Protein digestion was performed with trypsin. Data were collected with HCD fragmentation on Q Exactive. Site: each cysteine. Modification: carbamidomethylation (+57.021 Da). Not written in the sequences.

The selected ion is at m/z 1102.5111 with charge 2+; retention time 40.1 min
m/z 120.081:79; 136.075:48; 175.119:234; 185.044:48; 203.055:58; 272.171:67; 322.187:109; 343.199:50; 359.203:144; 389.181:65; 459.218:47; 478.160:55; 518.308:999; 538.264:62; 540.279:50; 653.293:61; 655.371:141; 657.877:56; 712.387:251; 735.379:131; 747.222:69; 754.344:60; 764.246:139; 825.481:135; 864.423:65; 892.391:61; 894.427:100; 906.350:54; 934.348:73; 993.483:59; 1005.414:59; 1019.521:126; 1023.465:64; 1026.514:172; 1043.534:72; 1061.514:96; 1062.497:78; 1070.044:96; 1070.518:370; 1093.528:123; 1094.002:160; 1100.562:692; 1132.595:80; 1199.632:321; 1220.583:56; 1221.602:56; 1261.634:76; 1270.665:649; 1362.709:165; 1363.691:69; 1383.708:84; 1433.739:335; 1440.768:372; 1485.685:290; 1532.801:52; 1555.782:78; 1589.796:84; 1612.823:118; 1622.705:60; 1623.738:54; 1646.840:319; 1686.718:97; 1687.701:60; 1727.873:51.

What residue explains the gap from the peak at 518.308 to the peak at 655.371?
gap=137.063; residue=histidine (H); residue mass=137.059

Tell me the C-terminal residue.
Arginine [R].

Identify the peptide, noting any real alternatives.
AGSM(ox)DNGDGIAVGW(diox)LGHPVFR (90%)

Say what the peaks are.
{"immonium F": 120.08, "y1": 175.12, "y2": 322.19, "int(GW(diox)L)": 389.18, "b5": 478.16, "y4": 518.31, "y5": 655.37, "y6": 712.39, "b8-NH3": 747.22, "b8": 764.25, "y7": 825.48, "b18²⁺": 892.39, "b10": 934.35, "y8-NH3": 1026.51, "y8": 1043.53, "prec-CH4SO²⁺": 1070.52, "prec-NH3²⁺": 1094.00, "y9": 1100.56, "y10": 1199.63, "y11": 1270.67, "y13": 1440.77, "y14": 1555.78, "y15": 1612.82, "b17": 1686.72}

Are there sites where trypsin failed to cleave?
No missed sites.

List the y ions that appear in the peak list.
y1, y2, y4, y5, y6, y7, y8, y9, y10, y11, y13, y14 and y15.

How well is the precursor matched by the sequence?
Theory gives m/z 1102.5131; the error is then -1.8 ppm.

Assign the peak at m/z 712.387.
The ion observed at m/z 712.387 is y6. It represents the last 6 residues (GHPVFR), charge 1+.